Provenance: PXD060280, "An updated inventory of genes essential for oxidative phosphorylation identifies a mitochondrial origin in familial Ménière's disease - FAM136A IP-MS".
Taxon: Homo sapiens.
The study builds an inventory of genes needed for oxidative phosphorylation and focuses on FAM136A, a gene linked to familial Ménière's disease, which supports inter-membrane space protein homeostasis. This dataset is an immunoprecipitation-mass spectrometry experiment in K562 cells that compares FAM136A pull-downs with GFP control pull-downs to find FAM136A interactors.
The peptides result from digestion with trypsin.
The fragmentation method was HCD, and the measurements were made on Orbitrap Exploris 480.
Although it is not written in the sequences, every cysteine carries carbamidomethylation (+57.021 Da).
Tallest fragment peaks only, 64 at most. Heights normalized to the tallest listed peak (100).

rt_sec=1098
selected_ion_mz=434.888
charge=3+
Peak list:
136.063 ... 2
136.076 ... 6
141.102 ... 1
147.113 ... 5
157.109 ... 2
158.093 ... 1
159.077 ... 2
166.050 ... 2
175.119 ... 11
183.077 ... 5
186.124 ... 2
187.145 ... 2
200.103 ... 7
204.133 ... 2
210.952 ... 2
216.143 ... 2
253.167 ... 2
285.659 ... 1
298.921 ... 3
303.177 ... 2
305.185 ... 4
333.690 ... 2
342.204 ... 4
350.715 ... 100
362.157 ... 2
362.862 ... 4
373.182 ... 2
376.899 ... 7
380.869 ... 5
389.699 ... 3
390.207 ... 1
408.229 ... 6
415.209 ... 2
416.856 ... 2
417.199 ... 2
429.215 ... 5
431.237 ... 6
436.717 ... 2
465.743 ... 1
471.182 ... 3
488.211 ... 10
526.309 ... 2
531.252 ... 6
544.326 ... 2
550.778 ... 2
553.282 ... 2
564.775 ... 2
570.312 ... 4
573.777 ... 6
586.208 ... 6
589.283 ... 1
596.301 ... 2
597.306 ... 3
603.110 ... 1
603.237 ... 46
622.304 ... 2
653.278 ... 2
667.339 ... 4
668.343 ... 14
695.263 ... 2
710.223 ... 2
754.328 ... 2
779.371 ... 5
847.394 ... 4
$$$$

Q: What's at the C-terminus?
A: Arginine, i.e. R.

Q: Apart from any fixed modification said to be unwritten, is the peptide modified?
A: None to report.

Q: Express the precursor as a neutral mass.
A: Subtract 1.00728 from the m/z and multiply the result by 3: 1301.642 Da.

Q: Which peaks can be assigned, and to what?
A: 175.119 y1+ | 303.177 y2+ | 431.237 y3+ | 350.715 y5++ | 408.229 y6++ | 465.743 y7++ | 573.777 y9++ | 373.182 b3+ | 488.211 b4+ | 603.237 b5+ | 436.717 b7++ | 564.775 b9++ | 157.109 y1-H2O+ | 158.093 y1-NH3+ | 570.312 y4-NH3+ | 285.659 y4-NH3++ | 342.204 y5-NH3++ | 471.182 b4-NH3+ | 586.208 b5-NH3+ | 216.143 a2+ | 429.215 precursor-NH3+++ | 526.309 int. LRQQ

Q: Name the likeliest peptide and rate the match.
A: RSEDDLRQQR 99%

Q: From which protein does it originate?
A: Desmoplakin (DSP, P15924), residues 1628 to 1637.

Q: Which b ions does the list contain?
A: b3, b4, b5, b7 and b9.

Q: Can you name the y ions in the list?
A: y1, y2, y3, y5, y6, y7 and y9.